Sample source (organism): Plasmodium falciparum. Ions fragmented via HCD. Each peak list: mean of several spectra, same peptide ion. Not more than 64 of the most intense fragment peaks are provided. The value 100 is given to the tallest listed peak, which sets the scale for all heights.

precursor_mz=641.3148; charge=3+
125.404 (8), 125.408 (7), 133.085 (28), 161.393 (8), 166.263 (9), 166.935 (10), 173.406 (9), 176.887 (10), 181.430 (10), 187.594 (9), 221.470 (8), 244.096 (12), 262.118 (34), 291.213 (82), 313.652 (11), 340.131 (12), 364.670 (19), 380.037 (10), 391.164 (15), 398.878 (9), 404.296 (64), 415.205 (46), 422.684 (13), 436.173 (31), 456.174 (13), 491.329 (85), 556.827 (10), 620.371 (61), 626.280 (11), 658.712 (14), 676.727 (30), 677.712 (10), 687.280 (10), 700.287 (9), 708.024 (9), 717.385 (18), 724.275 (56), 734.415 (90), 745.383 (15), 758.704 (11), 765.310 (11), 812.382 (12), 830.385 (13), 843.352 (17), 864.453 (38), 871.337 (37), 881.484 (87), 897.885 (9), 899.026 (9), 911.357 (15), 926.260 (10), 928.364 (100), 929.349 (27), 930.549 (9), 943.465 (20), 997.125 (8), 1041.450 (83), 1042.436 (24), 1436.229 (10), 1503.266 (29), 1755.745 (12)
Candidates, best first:
* (+144.10)-NSS(+79.97)PNFGIFNESIK(+144.10) - more likely than not, 75%
* (+144.10)-NS(+79.97)SPNFGIFNESIK(+144.10) - less likely, 20%
Positional isomers that this scan does not fully resolve.
Matched peaks, assuming the first: 291.213 y_1; 404.296 y_2; 491.329 y_3; 620.371 y_4; 734.415 y_5; 881.484 y_6; 724.275 b_5; 871.337 b_6; 928.364 b_7; 1041.450 b_8; 717.385 y_5-NH3; 864.453 y_6-NH3; 415.205 b_3-H3PO4; 830.385 b_7-H3PO4; 943.465 b_8-H3PO4; 843.352 a_6; 244.096 internal NE; 262.118 internal NF; 391.164 internal FNE; 1042.436 b_8 13C